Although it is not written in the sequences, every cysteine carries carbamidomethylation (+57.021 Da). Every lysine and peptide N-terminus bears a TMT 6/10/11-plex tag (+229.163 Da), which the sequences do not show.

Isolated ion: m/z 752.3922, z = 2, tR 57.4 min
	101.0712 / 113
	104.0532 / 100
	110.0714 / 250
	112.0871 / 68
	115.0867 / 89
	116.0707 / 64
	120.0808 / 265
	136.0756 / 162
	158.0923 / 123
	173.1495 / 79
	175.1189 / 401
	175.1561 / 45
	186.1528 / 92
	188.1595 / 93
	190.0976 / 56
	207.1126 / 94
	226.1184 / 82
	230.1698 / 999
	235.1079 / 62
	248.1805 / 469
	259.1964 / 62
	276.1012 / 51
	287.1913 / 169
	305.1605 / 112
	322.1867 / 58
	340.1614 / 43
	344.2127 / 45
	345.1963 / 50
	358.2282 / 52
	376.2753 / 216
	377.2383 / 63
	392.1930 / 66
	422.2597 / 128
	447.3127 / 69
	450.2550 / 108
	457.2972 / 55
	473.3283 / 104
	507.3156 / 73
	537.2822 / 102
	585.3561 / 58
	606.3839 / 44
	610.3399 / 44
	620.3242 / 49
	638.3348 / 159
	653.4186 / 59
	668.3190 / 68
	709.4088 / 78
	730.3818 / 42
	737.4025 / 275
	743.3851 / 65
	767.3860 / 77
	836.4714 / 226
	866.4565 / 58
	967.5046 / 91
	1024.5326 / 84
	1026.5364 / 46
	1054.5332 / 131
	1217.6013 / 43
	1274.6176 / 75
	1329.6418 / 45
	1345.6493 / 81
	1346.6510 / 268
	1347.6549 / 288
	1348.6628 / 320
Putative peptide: GYSTVVMGASFR, probability 99%
PTMs: only the fixed ones
Mass error: -3.7 ppm
Matched intensity: 54%
Cleavages seen: 10 of 11
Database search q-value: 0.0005
From protein: Transaldolase (TALDO1, A0A669DVG3)
Organism: Oreochromis niloticus
Peak labels: M immonium (104.0532), R-NH3 immonium (112.0871), F immonium (120.0808), Y immonium (136.0756), y1-NH3 (158.0923), y1 (175.1189), intact tag (230.1698), a1 (259.1964), b1 (287.1913), y2-NH3 (305.1605), y2 (322.1867), y3-NH3 (392.1930), a2 (422.2597), b2 (450.2550), b3 (537.2822), a4 (610.3399), b4-H2O (620.3242), b4 (638.3348), y6 (668.3190), a5 (709.4088), b5 (737.4025), parent-H2O 2+ (743.3851), y7 (767.3860), b6 (836.4714), y8 (866.4565), b7 (967.5046), b8 (1024.5326), y10 (1054.5332), y11 (1217.6013)

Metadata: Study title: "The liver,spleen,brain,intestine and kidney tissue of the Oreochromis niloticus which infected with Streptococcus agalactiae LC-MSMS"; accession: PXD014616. Sampled organism(s): Oreochromis niloticus niloticus. The sample: fraction: 10. Proteolytic enzyme: trypsin. Which instrument and fragmentation? Q Exactive and HCD.